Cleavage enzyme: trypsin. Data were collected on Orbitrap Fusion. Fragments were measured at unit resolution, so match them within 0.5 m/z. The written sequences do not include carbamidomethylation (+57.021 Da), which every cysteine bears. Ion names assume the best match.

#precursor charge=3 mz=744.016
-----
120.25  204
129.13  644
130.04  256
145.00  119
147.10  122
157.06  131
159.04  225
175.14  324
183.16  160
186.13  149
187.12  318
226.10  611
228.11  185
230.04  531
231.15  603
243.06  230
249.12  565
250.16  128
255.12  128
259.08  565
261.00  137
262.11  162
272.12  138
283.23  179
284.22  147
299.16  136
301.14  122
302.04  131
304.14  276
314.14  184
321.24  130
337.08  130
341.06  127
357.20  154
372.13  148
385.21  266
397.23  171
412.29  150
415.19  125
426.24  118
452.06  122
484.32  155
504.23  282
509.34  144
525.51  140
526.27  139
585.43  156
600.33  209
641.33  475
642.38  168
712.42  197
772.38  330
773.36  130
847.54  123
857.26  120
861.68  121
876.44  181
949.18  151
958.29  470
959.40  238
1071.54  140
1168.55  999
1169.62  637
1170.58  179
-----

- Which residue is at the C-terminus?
  Arginine [R].

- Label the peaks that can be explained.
  175.14	y1 +R
304.14	y2 +E
504.23	y4 +AE
641.33	y5 +H
321.24	y5(2+)
772.38	y6 +M
958.29	y7 +W
1071.54	y8 +I
1168.55	y9 +P
949.18	y16(2+)
157.06	y1-H2O
415.19	y3-H2O
259.08	b2-H2O
249.12	a2
159.04	immonium W
642.38	y5 isotope
773.36	y6 isotope
959.40	y7 isotope
1169.62	y9 isotope

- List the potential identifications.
  EFGSVNGENKPIWMHAEER, firm

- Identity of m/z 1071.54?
  mz=1071.54; ion=y8; description=the last 8 residues (IWMHAEER), charge 1+

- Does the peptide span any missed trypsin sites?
  Zero.

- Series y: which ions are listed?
  y1, y2, y4, y5, y6, y7, y8, y9 and y16.

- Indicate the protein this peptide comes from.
  Kinesin light chain (Klc2, A0A8I5Y868), residues 470 to 488.